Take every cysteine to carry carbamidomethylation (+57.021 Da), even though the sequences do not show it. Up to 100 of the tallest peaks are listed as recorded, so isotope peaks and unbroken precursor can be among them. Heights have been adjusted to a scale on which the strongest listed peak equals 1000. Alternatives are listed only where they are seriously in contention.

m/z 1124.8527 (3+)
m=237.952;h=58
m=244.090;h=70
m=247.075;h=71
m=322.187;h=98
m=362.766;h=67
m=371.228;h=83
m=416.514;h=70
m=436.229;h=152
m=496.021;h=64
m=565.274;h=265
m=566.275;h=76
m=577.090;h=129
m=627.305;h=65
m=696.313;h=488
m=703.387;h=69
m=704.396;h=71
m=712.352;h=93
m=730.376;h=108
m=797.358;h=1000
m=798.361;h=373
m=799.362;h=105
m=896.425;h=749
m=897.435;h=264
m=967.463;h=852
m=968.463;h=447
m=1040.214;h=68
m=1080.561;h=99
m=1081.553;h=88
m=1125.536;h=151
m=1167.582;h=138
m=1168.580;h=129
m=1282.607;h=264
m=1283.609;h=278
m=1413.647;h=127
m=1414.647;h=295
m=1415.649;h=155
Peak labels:
244.090 int. EN
247.075 int. MD
322.187 y2
371.228 int. SLAV
436.229 y3
565.274 y4
566.275 y4 iso1
696.313 y5
730.376 b6
797.358 y6
798.361 y6 iso1
799.362 y6 iso2
896.425 y7
897.435 y7 iso1
967.463 y8
968.463 y8 iso1
1167.582 y10
1168.580 y10 iso1
1282.607 y11
1283.609 y11 iso1
1413.647 y12
1414.647 b12-H2O
1415.649 b12-H2O iso1
Best match: EKMDLIDLEDETIDAEVMDSLAVTMENFR
Estimated confidence: 0.90
Mods: none
Elemental formula: C142H230N34O54S3
Mass error: -2.8 ppm
Cleavages seen: 11 of 28
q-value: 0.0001
From protein: vesicle-fusing ATPase (TRIADDRAFT_58897, B3S3Z3)
Location: 427-455
Precursor neutral mass: 3371.536 Da

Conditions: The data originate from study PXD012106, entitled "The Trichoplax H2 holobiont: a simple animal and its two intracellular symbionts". Sample from Trichoplax sp. H2. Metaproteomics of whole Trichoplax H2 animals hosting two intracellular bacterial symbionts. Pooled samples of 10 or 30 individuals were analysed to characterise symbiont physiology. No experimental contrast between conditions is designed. Sample conditions: material: whole animals. The digest was prepared with trypsin. Spectra were recorded on Q Exactive using HCD fragmentation.